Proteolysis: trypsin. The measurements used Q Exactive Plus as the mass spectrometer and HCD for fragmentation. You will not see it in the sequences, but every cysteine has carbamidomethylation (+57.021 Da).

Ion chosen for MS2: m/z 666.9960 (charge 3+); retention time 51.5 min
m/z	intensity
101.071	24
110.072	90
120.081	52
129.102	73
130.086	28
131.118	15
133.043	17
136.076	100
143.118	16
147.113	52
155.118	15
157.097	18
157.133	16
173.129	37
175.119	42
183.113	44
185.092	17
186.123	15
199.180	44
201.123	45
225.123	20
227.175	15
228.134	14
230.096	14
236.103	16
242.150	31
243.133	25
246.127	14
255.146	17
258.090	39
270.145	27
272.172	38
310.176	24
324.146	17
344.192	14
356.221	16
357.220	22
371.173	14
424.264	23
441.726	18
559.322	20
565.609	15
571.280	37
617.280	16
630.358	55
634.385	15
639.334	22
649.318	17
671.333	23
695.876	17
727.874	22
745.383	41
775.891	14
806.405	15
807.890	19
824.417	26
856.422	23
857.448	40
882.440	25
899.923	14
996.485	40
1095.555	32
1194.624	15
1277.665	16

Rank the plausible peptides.
LSSPCIM(+15.99)VVNHDASSIPR, near certain

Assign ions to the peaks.
175.119 = y1, 272.172 = y2, 559.322 = y5, 630.358 = y6, 745.383 = y7, 882.440 = y8, 441.726 = y8(2+), 996.485 = y9, 1095.555 = y10, 1194.624 = y11, 671.333 = y12(2+), 727.874 = y13(2+), 807.890 = y14(2+), 856.422 = y15(2+), 571.280 = y15(3+), 201.123 = b2, 255.146 = y2-17, 228.134 = y4-17(2+), 1277.665 = y12-64, 639.334 = y12-64(2+), 695.876 = y13-64(2+), 775.891 = y14-64(2+), 824.417 = y15-64(2+), 183.113 = b2-18, 270.145 = b3-18, 173.129 = a2, 371.173 = PCI internal, 617.280 = PCIM(+15.99)V internal, 110.072 = Imm-H, 133.043 = Imm-C(cam)